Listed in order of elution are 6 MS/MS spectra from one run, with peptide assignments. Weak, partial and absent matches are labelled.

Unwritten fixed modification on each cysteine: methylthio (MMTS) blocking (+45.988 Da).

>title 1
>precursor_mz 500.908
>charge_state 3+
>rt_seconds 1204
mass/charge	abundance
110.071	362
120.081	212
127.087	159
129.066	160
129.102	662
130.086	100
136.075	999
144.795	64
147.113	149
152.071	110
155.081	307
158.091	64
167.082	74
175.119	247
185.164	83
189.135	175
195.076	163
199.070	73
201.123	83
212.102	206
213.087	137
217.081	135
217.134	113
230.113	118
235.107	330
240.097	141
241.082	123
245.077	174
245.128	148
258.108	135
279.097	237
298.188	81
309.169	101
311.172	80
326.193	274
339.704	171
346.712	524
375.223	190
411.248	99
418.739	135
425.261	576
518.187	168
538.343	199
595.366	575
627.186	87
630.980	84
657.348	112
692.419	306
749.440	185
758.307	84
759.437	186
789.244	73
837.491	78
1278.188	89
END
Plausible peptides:
  QEYDESGPGIVHR[Methyl] (0.80)
  another sequence or form (0.20)
Interpreted peaks:
immonium H: 110.071
GP-CO internal: 127.087
immonium Y: 136.075
GP internal: 155.081
y1: 189.135
ES-H2O internal: 199.070
GPG internal: 212.102
ES internal: 217.081
a2: 230.113
b2-H2O: 240.097
b2-NH3: 241.082
DE internal: 245.077
b2: 258.108
YD internal: 279.097
y5^2+: 298.188
y2-NH3: 309.169
y2: 326.193
y6^2+: 346.712
y7^2+: 375.223
y8^2+: 418.739
y3: 425.261
b4-H2O: 518.187
y4: 538.343
y5: 595.366
y6: 692.419
y7: 749.440

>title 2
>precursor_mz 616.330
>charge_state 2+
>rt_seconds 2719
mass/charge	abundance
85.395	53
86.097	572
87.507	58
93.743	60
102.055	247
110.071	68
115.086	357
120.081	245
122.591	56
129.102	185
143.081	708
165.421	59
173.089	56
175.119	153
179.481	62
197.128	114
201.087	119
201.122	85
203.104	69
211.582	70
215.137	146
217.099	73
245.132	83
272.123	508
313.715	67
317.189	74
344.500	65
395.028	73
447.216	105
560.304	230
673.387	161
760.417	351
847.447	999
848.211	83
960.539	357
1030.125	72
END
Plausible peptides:
  AAEISSILE[Methyl]ER (0.45)
  AAEISSILEE[Methyl]R (0.45)
Protein: ATP synthase subunit alpha, mitochondrial-like (LOC108253615, A0A3Q0JCM3) | Location: 43-53 | Organism: Diaphorina citri
Interpreted peaks (first sequence):
immonium L/I: 86.097
immonium E: 102.055
a2: 115.086
b2: 143.081
y1: 175.119
AE internal: 201.087
IS internal: 201.122
b3: 272.123
y3: 447.216
y4: 560.304
y5: 673.387
y6: 760.417
y7: 847.447
y8: 960.539

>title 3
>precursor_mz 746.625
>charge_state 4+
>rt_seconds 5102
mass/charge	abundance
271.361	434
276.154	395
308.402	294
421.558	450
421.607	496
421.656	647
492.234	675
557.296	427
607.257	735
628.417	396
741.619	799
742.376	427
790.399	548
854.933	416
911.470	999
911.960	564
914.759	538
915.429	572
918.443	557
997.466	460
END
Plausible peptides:
  KLEGELQTLHSDLDELLNEAKN[Deamidated]SEEK (0.75)
  another sequence or form (0.25)
Interpreted peaks:
y2: 276.154
y4: 492.234
b5: 557.296
y5: 607.257
parent-NH3^4+: 742.376
b14^2+: 790.399
b15^2+: 854.933
b16^2+: 911.470
y24^3+: 914.759

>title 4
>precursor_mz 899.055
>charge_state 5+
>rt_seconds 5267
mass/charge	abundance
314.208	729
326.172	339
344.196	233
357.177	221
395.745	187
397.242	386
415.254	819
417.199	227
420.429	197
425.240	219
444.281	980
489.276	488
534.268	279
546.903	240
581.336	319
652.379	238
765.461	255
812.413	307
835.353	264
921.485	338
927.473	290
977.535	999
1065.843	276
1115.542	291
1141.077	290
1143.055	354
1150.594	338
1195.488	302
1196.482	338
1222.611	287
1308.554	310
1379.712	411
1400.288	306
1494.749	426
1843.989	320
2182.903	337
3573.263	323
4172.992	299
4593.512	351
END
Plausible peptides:
  SLLTPDEGCKYDQLIELDLNTLEPHIN[Deamidated]GPFTPDLAHPISK (0.85)
  SLLTPDEGCKYDQLIELDLNTLEPHINGPFTPDLAHPISK isolated at M+1 (0.05)
Elemental formula: C200H312N48O65S2 | Matched intensity: 53% | Protein: Aconitate hydratase, mitochondrial (LOC103510188, A0A3Q0IZI1) | Location: 330-369 | Organism: Diaphorina citri | Residues whose order the peaks leave open: S1-L3, P5-E23, P24-I26, G28-T31, P32-D33, P37-K40
Interpreted peaks (first sequence):
b3: 314.208
PDL internal: 326.172
DQL internal: 357.177
b4-H2O: 397.242
b4: 415.254
y4: 444.281
y9^2+: 489.276
PDLAH internal: 534.268
y5: 581.336
y6: 652.379
y7: 765.461
y17^2+: 921.485
y9: 977.535
y21-H2O^2+: 1141.077
y13: 1379.712
y14: 1494.749

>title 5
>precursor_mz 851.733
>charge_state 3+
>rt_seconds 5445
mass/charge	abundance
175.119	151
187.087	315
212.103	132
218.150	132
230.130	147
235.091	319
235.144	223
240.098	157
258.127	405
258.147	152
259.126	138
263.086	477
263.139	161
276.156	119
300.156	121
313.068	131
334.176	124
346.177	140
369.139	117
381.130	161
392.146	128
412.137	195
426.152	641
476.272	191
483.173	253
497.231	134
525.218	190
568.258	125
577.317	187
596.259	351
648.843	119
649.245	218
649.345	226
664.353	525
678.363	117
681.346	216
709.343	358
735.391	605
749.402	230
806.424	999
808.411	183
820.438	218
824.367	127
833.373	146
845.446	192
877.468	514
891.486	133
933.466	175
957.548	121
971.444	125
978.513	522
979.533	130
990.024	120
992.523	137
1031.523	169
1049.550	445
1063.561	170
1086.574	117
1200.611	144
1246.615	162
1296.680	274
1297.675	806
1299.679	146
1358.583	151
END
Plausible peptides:
  LCYVALDFEQEM[Oxidation]ATAAASTSLEK (0.90)
Elemental formula: C109H173N25O39S3 | Matched intensity: 57% | Residues whose order the peaks leave open: L1-C2, E9-M12, S20-L21, E22-K23
Interpreted peaks:
y4-NH3^2+: 230.130
a2: 235.091
YV-CO internal: 235.144
y2-H2O: 258.147
y2-NH3: 259.126
b2: 263.086
YV internal: 263.139
y2: 276.156
ALD internal: 300.156
CY internal: 313.068
YVA internal: 334.176
DFE internal: 392.146
CYV internal: 412.137
b3: 426.152
y4: 476.272
CYVA internal: 483.173
b4: 525.218
y5: 577.317
b5: 596.259
y6: 664.353
a6: 681.346
b6: 709.343
y7: 735.391
y8: 806.424
b7: 824.367
y9: 877.468
b8: 971.444
y10: 978.513
y11: 1049.550

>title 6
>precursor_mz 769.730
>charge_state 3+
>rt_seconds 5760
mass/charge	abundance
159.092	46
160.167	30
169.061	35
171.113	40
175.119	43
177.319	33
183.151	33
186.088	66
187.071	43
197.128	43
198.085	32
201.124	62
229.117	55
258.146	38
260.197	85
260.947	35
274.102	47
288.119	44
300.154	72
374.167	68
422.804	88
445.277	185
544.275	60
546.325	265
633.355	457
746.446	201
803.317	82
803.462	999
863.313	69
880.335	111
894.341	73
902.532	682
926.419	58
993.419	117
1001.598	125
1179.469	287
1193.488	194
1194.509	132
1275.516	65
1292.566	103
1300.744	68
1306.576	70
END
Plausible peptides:
  SGE[Methyl]TEDNFIADLVVGLSTGQIK (0.30)
  SGETE[Methyl]DNFIADLVVGLSTGQIK (0.25)
  SGETEDNFIAD[Methyl]LVVGLSTGQIK (0.20)
  SGETED[Methyl]NFIADLVVGLSTGQIK (0.10)
  another sequence or form (0.15)
Protein: Enolase (LOC103518187, A0A3Q0JGQ6) | Location: 394-415 | Organism: Diaphorina citri
Interpreted peaks (first sequence):
GL internal: 171.113
GQ internal: 186.088
AD internal: 187.071
LS internal: 201.124
DL internal: 229.117
GLS internal: 258.146
y2: 260.197
b3: 288.119
IAD internal: 300.154
STGQ internal: 374.167
y4: 445.277
y5: 546.325
y6: 633.355
y7: 746.446
y8: 803.462
b8: 894.341
y9: 902.532
y10: 1001.598
b11: 1193.488
y13: 1300.744
b12: 1306.576

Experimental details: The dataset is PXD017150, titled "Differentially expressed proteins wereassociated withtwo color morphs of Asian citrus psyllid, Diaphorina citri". Sample species: Diaphorina citri. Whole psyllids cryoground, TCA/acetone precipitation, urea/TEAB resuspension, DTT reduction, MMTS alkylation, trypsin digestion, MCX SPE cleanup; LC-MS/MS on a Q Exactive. The protease here was trypsin. Spectra from Q Exactive.